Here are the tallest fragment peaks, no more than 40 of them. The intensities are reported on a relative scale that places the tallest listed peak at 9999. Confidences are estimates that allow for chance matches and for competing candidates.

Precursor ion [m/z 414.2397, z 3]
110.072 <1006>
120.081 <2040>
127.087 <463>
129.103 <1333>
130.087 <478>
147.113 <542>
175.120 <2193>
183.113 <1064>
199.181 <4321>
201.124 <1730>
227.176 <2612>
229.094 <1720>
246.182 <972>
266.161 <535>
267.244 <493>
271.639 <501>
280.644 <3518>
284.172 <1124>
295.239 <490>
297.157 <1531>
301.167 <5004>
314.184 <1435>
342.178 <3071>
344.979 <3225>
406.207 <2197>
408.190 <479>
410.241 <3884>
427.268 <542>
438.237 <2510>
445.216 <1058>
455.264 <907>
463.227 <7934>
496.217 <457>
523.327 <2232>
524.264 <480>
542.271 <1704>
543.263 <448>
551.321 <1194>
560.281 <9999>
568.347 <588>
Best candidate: ILIGGNLPGSSGR
Reliability: near certain
Other possibilities: none
Modifications: none
Monoisotopic mass: 1239.6935 Da
Precursor error: +3.0 ppm
Organism: Homo sapiens
Order taken from the database: I3-N6, S10-G12
Identified fragments:
110.072 <1006> ?
120.081 <2040> ?
127.087 <463> ?
129.103 <1333> ?
130.087 <478> ?
147.113 <542> ?
175.120 <2193> y1
183.113 <1064> ?
199.181 <4321> a2
201.124 <1730> ?
227.176 <2612> b2
229.094 <1720> int GGN
246.182 <972> ?
266.161 <535> ?
267.244 <493> ?
271.639 <501> y6-18(2+)
280.644 <3518> y6(2+)
284.172 <1124> ?
295.239 <490> ?
297.157 <1531> ?
301.167 <5004> y3-18
314.184 <1435> ?
342.178 <3071> int IGGN
344.979 <3225> ?
406.207 <2197> y4
408.190 <479> ?
410.241 <3884> ?
427.268 <542> ?
438.237 <2510> ?
445.216 <1058> y5-18
455.264 <907> ?
463.227 <7934> y5
496.217 <457> ?
523.327 <2232> ?
524.264 <480> ?
542.271 <1704> y6-18
543.263 <448> ?
551.321 <1194> b6-17
560.281 <9999> y6
568.347 <588> b6

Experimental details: The specimen is from Homo sapiens. The protease here was trypsin. Fragment ions were generated by HCD.